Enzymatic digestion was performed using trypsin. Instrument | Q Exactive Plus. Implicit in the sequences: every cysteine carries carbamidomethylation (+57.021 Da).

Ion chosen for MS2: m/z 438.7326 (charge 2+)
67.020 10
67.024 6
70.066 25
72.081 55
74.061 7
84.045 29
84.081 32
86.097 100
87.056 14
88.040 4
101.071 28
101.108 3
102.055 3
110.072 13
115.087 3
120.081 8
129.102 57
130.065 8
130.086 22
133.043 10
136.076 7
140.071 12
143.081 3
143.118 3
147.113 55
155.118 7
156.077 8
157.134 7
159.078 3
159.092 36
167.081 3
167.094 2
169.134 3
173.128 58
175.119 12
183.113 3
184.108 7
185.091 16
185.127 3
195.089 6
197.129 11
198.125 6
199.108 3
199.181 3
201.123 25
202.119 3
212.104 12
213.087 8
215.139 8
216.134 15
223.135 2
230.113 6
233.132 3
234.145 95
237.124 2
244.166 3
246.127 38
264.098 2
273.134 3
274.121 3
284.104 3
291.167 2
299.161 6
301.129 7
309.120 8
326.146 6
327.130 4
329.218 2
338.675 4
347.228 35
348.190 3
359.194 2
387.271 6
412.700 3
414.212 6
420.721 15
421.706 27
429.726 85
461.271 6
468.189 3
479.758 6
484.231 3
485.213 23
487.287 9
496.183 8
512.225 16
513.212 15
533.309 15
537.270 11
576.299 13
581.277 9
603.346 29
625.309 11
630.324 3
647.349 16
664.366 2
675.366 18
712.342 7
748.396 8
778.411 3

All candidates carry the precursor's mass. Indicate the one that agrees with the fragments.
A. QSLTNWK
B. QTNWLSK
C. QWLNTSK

Option B.

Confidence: 0.99
Ions assigned:
74.06: imm T
84.05: imm Q-NH3
84.08: imm K-NH3
86.10: imm L/I
87.06: imm N
101.07: a1
101.11: imm K
129.10: y1-H2O
130.09: y1-NH3
147.11: y1
159.09: imm W
173.13: internal LS-CO
183.11: internal LS-H2O
201.12: internal LS
202.12: a2
212.10: b2-H2O
213.09: b2-NH3
216.13: y2-H2O
230.11: b2
234.15: y2
273.13: internal NW-CO
301.13: internal NW
326.15: b3-H2O
327.13: b3-NH3
329.22: y3-H2O
347.23: y3
414.21: internal NWL
429.73: precursor-H2O++
512.23: b4-H2O
513.21: b4-NH3
533.31: y4
625.31: b5-H2O
630.32: y5-NH3
647.35: y5
712.34: b6-H2O
748.40: y6